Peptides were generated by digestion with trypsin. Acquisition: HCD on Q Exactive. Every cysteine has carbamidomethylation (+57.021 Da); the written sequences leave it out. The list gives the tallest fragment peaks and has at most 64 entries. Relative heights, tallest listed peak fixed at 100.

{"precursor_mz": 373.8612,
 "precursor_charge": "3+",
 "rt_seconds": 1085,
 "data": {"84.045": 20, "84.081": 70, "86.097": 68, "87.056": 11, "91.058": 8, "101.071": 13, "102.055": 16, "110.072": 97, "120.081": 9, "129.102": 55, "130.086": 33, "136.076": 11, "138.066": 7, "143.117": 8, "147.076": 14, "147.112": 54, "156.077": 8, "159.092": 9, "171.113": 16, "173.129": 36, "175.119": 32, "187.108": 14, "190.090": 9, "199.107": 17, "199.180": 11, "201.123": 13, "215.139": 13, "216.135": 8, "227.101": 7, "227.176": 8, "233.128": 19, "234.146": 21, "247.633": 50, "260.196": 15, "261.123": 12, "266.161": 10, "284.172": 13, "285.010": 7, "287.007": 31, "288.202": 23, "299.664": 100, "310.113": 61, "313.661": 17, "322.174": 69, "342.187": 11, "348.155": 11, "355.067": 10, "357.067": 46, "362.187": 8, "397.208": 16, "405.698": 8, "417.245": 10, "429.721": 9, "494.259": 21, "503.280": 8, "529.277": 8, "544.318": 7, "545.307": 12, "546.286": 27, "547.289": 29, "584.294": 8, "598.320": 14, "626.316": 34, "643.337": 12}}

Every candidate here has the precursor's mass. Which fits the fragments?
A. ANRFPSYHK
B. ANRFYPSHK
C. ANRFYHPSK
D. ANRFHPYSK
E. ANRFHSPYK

Best fit: D
Counting the matched b and y ions gives 3 for A, 3 for B, 3 for C, 10 for D and 7 for E.

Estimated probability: 99%
Explained peaks:
- immonium H, 110.072
- immonium K-NH3, 84.081
- y1-H2O, 129.102
- y1, 147.112
- y4(2+), 247.633
- b5, 626.316
- y1-NH3, 130.086
- y4, 494.259
- y2, 234.146
- b5(2+), 313.661
- y3(2+), 199.107
- y3, 397.208
- a5, 598.320
- immonium Y, 136.076
- internal PYS, 348.155
- b3, 342.187
- immonium N, 87.056
- immonium F, 120.081
- b6(2+), 362.187
- y2-H2O, 216.135